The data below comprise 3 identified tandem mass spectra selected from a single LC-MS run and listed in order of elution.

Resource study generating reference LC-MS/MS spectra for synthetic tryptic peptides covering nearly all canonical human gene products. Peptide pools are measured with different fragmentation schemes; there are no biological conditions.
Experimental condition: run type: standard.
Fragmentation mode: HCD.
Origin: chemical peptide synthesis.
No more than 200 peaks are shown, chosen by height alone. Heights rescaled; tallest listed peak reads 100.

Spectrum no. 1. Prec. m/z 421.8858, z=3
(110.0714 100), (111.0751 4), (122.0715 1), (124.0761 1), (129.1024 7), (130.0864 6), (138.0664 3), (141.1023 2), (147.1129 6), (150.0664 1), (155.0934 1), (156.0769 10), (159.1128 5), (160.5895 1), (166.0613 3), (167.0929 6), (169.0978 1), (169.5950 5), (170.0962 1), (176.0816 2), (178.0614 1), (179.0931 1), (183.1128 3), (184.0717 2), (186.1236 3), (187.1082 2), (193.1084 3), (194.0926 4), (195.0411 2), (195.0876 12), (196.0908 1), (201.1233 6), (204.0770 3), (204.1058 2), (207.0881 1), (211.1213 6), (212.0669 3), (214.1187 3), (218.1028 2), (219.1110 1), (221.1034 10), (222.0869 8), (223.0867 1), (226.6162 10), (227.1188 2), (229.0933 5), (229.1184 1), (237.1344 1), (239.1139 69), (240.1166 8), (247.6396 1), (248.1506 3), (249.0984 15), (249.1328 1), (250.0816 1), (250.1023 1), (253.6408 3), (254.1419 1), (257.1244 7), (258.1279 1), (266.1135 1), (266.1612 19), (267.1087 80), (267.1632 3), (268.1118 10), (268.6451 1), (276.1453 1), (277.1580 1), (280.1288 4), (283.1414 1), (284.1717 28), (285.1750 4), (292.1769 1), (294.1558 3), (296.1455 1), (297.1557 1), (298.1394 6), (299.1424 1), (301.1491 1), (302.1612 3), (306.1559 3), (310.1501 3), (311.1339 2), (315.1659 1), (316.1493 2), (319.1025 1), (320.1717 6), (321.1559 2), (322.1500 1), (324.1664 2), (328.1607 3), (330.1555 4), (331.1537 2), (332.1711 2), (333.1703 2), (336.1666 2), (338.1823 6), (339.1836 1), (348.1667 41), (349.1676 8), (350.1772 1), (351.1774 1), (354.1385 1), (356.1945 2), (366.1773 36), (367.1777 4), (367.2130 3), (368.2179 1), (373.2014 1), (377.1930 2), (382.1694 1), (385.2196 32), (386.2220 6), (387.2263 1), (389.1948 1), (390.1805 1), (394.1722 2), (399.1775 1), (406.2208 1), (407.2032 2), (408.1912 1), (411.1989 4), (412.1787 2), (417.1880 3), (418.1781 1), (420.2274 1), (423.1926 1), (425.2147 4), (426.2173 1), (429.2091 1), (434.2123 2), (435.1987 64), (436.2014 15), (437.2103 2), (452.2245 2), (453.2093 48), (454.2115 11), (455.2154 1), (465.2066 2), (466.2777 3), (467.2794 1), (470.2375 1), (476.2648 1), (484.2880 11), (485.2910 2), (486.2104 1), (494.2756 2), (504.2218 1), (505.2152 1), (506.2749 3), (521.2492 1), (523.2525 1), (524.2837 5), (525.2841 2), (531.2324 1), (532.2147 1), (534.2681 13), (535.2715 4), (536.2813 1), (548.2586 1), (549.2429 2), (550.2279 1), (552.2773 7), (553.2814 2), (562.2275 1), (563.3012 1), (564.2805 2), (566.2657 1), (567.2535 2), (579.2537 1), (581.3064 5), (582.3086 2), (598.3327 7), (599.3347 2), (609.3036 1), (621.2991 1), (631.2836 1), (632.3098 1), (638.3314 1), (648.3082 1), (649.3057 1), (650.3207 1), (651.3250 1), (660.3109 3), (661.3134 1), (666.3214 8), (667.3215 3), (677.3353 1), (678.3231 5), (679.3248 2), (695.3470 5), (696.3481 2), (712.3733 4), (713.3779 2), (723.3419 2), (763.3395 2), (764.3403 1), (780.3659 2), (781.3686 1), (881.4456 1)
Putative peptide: HEVSVNNVTHK (prob. 0.99)
Fragment assignments: immonium H = 110.0714 | b2 = 267.1087 | a2 = 239.1139 | b4-H2O = 435.1987 | b4 = 453.2093 | b3-H2O = 348.1667 | b3 = 366.1773 | y3 = 385.2196 | y2 = 284.1717 | y2-H2O = 266.1612 | b2-H2O = 249.0984 | b4-H2O 13C = 436.2014 | b5-H2O = 534.2681 | b4 13C = 454.2115 | y4 = 484.2880 | b2 13C = 268.1118 | b3-H2O 13C = 349.1676 | a2 13C = 240.1166 | b6 = 666.3214 | y1-H2O = 129.1024 | b5 = 552.2773 | y5 = 598.3327 | y3 13C = 386.2220 | a3 = 338.1823 | y1 = 147.1129 | internal-EVS-H2O = 298.1394 | y1-NH3 = 130.0864 | internal-VT = 201.1233 | a5 = 524.2837 | internal-NN = 229.0933 | internal-VS-CO = 159.1128 | y5-NH3 = 581.3064 | y6-NH3 = 695.3470 | y6 = 712.3733 | a4 = 425.2147 | y2 13C = 285.1750 | b3 13C = 367.1777 | immonium H 13C = 111.0751 | b5-H2O 13C = 535.2715 | internal-VN-CO = 186.1236 | internal-VN = 214.1187 | y3-H2O = 367.2130 | internal-VNN = 328.1607 | b6 13C = 667.3215 | y2-H2O 13C = 267.1632 | internal-VT-H2O = 183.1128 | y4-H2O = 466.2777 | b7-NH3 = 763.3395 | internal-VS = 187.1082 | y5 13C = 599.3347 | y4 13C = 485.2910 | b5 13C = 553.2814 | b7 = 780.3659 | internal-NVTH = 452.2245 | internal-EVS = 316.1493 | y6-NH3 13C = 696.3481 | y5-NH3 13C = 582.3086 | y6 13C = 713.3779 | b4-H2O++ = 218.1028 | a5 13C = 525.2841 | b6-H2O = 648.3082 | internal-VS-H2O = 169.0978 | internal-EV = 229.1184 | internal-NVT-H2O = 297.1557 | b2-H2O 13C = 250.1023 | b4 13C2 = 455.2154 | internal-NNVT = 429.2091 | b7-NH3 13C = 764.3403 | internal-NVT = 315.1659 | internal-SVN-H2O = 283.1414 | a4 13C = 426.2173 | a3 13C = 339.1836 | y3-H2O 13C = 368.2179 | b7 13C = 781.3686 | y3 13C2 = 387.2263 | internal-SVN = 301.1491 | b7-NH3++ = 382.1694 | y7++ = 406.2208 | b6-H2O 13C = 649.3057 | y8-NH3 = 881.4456 | internal-EVS-H2O 13C = 299.1424 | y4-H2O 13C = 467.2794

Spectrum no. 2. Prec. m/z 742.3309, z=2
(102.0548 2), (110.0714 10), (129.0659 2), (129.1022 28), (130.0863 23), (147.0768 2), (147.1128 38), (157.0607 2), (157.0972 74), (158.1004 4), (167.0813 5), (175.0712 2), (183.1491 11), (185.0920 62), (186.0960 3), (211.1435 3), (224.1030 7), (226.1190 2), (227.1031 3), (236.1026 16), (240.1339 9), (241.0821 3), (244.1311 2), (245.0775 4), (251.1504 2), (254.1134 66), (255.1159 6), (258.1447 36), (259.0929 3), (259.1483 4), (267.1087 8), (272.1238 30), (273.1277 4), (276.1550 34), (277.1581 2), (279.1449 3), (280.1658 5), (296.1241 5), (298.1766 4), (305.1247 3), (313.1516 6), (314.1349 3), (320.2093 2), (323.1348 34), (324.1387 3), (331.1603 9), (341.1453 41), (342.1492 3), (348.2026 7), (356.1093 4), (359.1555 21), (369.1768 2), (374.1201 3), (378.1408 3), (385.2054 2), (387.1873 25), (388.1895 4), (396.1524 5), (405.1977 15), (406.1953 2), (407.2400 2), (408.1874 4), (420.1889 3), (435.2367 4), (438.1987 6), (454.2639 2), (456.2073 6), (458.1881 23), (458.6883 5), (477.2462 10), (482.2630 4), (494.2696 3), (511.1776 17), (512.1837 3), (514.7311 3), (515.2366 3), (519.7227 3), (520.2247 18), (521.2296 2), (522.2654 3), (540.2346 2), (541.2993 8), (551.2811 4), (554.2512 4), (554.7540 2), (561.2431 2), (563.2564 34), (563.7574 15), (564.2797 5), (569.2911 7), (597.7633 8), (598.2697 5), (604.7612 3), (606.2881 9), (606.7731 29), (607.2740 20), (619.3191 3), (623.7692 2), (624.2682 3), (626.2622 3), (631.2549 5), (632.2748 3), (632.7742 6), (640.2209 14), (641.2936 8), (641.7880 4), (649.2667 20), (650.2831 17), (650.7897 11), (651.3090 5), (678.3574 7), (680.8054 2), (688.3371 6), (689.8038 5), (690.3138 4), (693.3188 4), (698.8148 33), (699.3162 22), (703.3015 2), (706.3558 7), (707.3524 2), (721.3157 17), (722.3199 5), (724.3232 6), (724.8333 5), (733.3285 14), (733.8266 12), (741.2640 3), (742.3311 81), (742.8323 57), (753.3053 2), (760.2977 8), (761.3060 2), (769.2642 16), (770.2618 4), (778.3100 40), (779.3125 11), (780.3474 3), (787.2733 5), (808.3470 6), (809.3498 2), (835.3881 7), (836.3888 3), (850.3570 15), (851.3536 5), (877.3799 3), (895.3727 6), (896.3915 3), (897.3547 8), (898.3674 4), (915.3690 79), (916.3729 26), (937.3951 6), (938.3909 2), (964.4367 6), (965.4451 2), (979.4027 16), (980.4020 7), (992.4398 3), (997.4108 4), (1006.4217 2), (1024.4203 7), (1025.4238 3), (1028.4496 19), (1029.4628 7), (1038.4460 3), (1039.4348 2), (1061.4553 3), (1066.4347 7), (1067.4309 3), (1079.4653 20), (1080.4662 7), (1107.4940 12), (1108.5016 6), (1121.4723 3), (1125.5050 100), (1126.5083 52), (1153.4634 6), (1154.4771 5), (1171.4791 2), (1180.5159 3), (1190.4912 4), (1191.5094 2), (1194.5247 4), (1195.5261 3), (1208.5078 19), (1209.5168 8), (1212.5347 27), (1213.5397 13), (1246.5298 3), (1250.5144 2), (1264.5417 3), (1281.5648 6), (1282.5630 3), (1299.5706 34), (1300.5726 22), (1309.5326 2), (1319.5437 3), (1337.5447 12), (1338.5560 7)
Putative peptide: SPSSPIHEEDEEK (prob. 0.99)
Fragment assignments: y9 = 1125.5050 | prec++ = 742.3311 | y7 = 915.3690 | a2 = 157.0972 | b3-H2O = 254.1134 | b2 = 185.0920 | prec++ 13C = 742.8323 | y9 13C = 1126.5083 | b4-H2O = 341.1453 | y6 = 778.3100 | y1 = 147.1128 | y2-H2O = 258.1447 | y11 = 1299.5706 | y2 = 276.1550 | y9++ = 563.2564 | y12++ = 698.8148 | b3 = 272.1238 | y10++ = 606.7731 | y1-H2O = 129.1022 | y10 = 1212.5347 | y7 13C = 916.3729 | y3-H2O = 387.1873 | y1-NH3 = 130.0863 | y7++ = 458.1881 | y12++ 13C = 699.3162 | y11 13C = 1300.5726 | b4 = 359.1555 | y5 = 649.2667 | b10 = 1079.4653 | y10++ 13C = 607.2740 | y8 = 1028.4496 | b11 = 1208.5078 | y4 = 520.2247 | internal-HEED = 511.1776 | internal-PIHEED = 721.3157 | y11++ = 650.2831 | y9++ 13C = 563.7574 | y3 = 405.1977 | prec-H2O++ = 733.3285 | y10 13C = 1213.5397 | y9-H2O = 1107.4940 | prec-H2O++ 13C = 733.8266 | b12 = 1337.5447 | internal-PI-CO = 183.1491 | y6 13C = 779.3125 | y11++ 13C = 650.7897 | immonium H = 110.0714 | internal-PIHE = 477.2462 | internal-PIHEE = 606.2881 | a4 = 331.1603 | y10-H2O++ = 597.7633 | y7-H2O = 897.3547 | b11 13C = 1209.5168 | a6 = 541.2993 | internal-HE = 267.1087 | y6-H2O = 760.2977 | b7 = 706.3558 | a7 = 678.3574 | b10 13C = 1080.4662 | b12 13C = 1338.5560 | b6 = 569.2911 | b8 = 835.3881 | internal-PIH = 348.2026 | y11-H2O = 1281.5648 | b5 = 456.2073 | y9-H2O 13C = 1108.5016 | b3-H2O 13C = 255.1159 | b7-H2O = 688.3371 | b9 = 964.4367 | b5-H2O = 438.1987 | y12-H2O++ = 689.8038 | y5-H2O = 631.2549 | y10-H2O++ 13C = 598.2697 | internal-PIHEED 13C = 722.3199 | b2-H2O = 167.0813 | y7++ 13C = 458.6883 | internal-HEE = 396.1524 | internal-SPI-H2O = 280.1658 | a2 13C = 158.1004 | y9-H2O++ = 554.2512 | b11-H2O = 1190.4912 | b3 13C = 273.1277 | y3-H2O 13C = 388.1895 | internal-SPI = 298.1766 | b6-H2O = 551.2811 | internal-PSSPI = 482.2630 | internal-SPIH = 435.2367 | y2-H2O 13C = 259.1483 | internal-EED-H2O = 356.1093 | y10-H2O = 1194.5247 | internal-ED = 245.0775 | a11 = 1180.5159 | internal-EED = 374.1201 | b11++ = 604.7612 | y11-H2O 13C = 1282.5630 | y8++ = 514.7311 | b10-H2O = 1061.4553 | internal-PI = 211.1435 | b12-H2O = 1319.5437 | b2 13C = 186.0960 | internal-EE-H2O = 241.0821 | b4-H2O 13C = 342.1492 | y8++ 13C = 515.2366 | internal-HEED 13C = 512.1837 | internal-PSSPIH = 619.3191 | internal-HEE-H2O = 378.1408 | y10-H2O 13C = 1195.5261 | b8 13C = 836.3888 | internal-EE = 259.0929 | immonium E = 102.0548 | internal-PSSP = 369.1768 | y2 13C = 277.1581 | internal-SSPI = 385.2054 | internal-SS-H2O = 157.0607 | internal-IH = 251.1504 | internal-SS-CO = 147.0768 | internal-SS = 175.0712 | y4 13C = 521.2296 | b9 13C = 965.4451 | b10++ = 540.2346 | y9-H2O++ 13C = 554.7540 | y6-H2O 13C = 761.3060 | a3 = 244.1311

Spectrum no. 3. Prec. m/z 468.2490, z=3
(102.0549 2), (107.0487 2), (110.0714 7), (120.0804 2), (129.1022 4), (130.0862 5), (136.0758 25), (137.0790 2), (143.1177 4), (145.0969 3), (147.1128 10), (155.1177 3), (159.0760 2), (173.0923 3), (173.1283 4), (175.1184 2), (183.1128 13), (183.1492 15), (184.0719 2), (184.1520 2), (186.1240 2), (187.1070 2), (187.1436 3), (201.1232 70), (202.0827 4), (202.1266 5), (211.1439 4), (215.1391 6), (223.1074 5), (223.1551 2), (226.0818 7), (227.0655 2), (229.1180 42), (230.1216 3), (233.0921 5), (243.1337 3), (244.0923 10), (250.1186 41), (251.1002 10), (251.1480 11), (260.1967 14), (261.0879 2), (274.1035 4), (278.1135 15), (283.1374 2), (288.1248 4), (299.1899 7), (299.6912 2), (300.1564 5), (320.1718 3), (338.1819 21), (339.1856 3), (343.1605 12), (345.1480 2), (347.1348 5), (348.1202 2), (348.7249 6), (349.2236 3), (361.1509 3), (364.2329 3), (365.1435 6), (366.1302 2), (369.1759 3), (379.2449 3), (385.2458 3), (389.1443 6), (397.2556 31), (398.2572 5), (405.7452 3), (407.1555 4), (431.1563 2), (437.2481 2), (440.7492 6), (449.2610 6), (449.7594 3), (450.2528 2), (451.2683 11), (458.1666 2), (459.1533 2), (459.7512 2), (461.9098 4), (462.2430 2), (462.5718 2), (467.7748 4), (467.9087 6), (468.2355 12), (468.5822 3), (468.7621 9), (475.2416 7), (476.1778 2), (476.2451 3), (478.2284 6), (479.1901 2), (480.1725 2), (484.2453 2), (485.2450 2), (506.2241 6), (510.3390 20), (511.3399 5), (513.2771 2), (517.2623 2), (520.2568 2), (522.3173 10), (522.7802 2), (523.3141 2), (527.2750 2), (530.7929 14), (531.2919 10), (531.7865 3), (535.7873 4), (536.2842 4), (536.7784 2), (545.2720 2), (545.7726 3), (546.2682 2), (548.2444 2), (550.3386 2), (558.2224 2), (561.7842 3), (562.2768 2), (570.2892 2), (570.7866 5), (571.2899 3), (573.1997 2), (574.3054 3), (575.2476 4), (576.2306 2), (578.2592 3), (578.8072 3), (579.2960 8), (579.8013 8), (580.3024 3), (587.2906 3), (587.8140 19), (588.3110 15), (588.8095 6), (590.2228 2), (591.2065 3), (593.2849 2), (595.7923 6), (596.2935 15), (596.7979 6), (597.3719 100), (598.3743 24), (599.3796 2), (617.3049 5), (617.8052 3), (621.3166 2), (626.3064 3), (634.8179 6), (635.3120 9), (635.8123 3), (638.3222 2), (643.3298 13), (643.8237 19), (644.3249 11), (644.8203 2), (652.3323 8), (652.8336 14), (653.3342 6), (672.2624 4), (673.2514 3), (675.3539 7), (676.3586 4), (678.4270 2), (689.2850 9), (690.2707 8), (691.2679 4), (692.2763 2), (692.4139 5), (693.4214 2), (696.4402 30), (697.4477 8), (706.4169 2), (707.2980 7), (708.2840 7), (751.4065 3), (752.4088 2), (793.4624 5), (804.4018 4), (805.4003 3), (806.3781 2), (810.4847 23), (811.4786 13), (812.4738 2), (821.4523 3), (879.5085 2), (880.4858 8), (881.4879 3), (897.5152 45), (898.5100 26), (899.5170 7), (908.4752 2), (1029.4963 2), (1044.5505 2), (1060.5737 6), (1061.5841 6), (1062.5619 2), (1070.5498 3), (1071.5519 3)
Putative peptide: VENYSNVSIHLK (prob. 0.99)
Fragment assignments: y5 = 597.3719 | a2 = 201.1232 | y8 = 897.5152 | b2 = 229.1180 | internal-NY-CO = 250.1186 | y3 = 397.2556 | y6 = 696.4402 | immonium Y = 136.0758 | y5 13C = 598.3743 | y7 = 810.4847 | internal-SIH = 338.1819 | y4 = 510.3390 | y11-NH3++ = 643.8237 | y10++ = 587.8140 | y10++ 13C = 588.3110 | internal-NY = 278.1135 | y2 = 260.1967 | y9++ = 530.7929 | y11-H2O++ = 643.3298 | b3 = 343.1605 | internal-IH = 251.1480 | y11-NH3++ 13C = 644.3249 | internal-SIHL = 451.2683 | y1 = 147.1128 | y9++ 13C = 531.2919 | internal-EN = 244.0923 | internal-YS = 251.1002 | b6-H2O = 689.2850 | b6-NH3 = 690.2707 | y6 13C = 697.4477 | y11++ = 652.3323 | y8-NH3 = 880.4858 | y10-NH3++ 13C = 579.8013 | y10-NH3++ = 579.2960 | b6 = 707.2980 | internal-EN-H2O = 226.0818 | y5++ = 299.1899 | immonium H = 110.0714 | y9 = 1060.5737 | internal-ENY-H2O = 389.1443 | b4 = 506.2241 | a4 = 478.2284 | y9 13C = 1061.5841 | y10++ 13C2 = 588.8095 | y8-NH3++ = 440.7492 | y8++ = 449.2610 | y6++ = 348.7249 | internal-NYS = 365.1435 | internal-YS-CO = 223.1074 | a2 13C = 202.1266 | y7-NH3 = 793.4624 | internal-NYS-H2O = 347.1348 | internal-YS-H2O = 233.0921 | y4 13C = 511.3399 | y3 13C = 398.2572 | y1-NH3 = 130.0862 | y1-H2O = 129.1022 | b6-NH3 13C = 691.2679 | internal-ENY = 407.1555 | b5-H2O = 575.2476 | internal-SN = 202.0827 | y8-NH3 13C = 881.4879 | y8++ 13C = 449.7594 | y10-H2O++ = 578.8072 | internal-SIH 13C = 339.1856 | internal-SIH-H2O = 320.1718 | y6++ 13C = 349.2236 | y10-NH3++ 13C2 = 580.3024 | y7++ = 405.7452 | internal-IHL = 364.2329 | b2 13C = 230.1216 | y3-H2O = 379.2449 | y8-H2O = 879.5085 | b5-NH3 = 576.2306 | prec-NH3+++ = 462.5718 | immonium E = 102.0549 | internal-VSIH = 437.2481 | y5 13C2 = 599.3796 | internal-VS = 187.1070 | internal-IH-CO = 223.1551 | y5++ 13C = 299.6912 | b6-NH3 13C2 = 692.2763 | immonium Y 13C = 137.0790 | internal-SN-H2O = 184.0719 | y6-H2O = 678.4270 | internal-NYSN = 479.1901